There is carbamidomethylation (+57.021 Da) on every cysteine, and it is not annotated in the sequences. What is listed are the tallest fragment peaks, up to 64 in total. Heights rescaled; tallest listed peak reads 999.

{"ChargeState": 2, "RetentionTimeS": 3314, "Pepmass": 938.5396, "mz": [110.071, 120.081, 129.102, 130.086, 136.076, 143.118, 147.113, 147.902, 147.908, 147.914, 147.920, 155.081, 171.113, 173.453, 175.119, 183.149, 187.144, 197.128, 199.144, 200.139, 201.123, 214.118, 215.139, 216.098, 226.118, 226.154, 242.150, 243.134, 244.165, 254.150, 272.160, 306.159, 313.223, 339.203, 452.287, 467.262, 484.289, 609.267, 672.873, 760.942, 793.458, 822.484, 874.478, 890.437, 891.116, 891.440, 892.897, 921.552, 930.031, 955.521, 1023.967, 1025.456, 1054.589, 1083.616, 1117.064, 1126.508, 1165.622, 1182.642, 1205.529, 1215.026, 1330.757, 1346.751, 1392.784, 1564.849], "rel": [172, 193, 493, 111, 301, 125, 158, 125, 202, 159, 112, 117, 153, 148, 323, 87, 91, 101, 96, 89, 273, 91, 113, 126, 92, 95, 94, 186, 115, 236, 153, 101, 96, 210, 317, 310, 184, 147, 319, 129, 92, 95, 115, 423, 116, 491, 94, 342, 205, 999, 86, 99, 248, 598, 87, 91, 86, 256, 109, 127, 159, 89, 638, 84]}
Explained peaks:
175.119  y1
200.139  b2
242.150  int(ALG)
254.150  int(PVG)
313.223  b3
339.203  int(PIQ)
467.262  b5-NH3
484.289  b5
822.484  b8
921.552  b9
930.031  precursor-NH3²⁺
955.521  y9
1054.589  y10
1165.622  y11-NH3
1182.642  y11
1392.784  y13
Leading candidate: KALGNPIQVPVGEEVLGR
Reliability: strong
Other possibilities: n/a
Modifications: none
Elemental formula: C83H142N24O25
Mass error: +3.6 ppm
Matched intensity: 35%
Backbone bonds with an ion: 7 of 17
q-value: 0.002
Measured neutral mass: 1875.065 Da
Cleavage: one end was not made by the enzyme

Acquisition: The study's record names Sulfurospirillum multivorans and Sulfurospirillum cavolei NBRC 109482. Proteolytic enzyme: trypsin. How were the spectra acquired? On Orbitrap Fusion, using HCD.